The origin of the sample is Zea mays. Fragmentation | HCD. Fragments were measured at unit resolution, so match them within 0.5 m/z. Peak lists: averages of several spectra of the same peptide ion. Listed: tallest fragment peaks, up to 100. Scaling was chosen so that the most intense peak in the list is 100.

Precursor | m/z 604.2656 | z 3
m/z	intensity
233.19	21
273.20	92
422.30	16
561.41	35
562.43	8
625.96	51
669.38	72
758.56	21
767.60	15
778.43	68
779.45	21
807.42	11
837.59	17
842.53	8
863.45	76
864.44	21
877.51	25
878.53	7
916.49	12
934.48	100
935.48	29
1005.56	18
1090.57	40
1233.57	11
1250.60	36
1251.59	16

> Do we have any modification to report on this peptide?
Modified: yes (carbamidomethylation on C5 and carbamidomethylation on C11).

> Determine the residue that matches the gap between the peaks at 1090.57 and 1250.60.
The separation is 160.03, consistent with cysteine (C) with carbamidomethylation at residue mass 160.03.

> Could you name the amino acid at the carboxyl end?
Lysine (K)

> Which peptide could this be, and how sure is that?
HYFIC[+57.0215]GVAGHC[+57.0215]SSGMK
ID confidence: near certain

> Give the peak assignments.
273.20 a2
422.30 y4
561.41 b4
562.43 b4 M+1
625.96 y12++
669.38 y6
758.56 b14-H2O++
767.60 b14++
778.43 b6
779.45 b6 M+1
837.59 y15++
863.45 y8
864.44 y8 M+1
877.51 b7
878.53 b7 M+1
916.49 y9-H2O
934.48 y9
935.48 y9 M+1
1005.56 b9
1090.57 y11
1233.57 y12-NH3
1250.60 y12
1251.59 y12 M+1

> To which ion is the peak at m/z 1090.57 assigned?
m/z 1090.57 is assigned as y11, that is, the last 11 residues (GVAGHCSSGMK), charge 1+.

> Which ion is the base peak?
The identity of the m/z 934.48 peak is y9: the last 9 residues (AGHCSSGMK), charge 1+.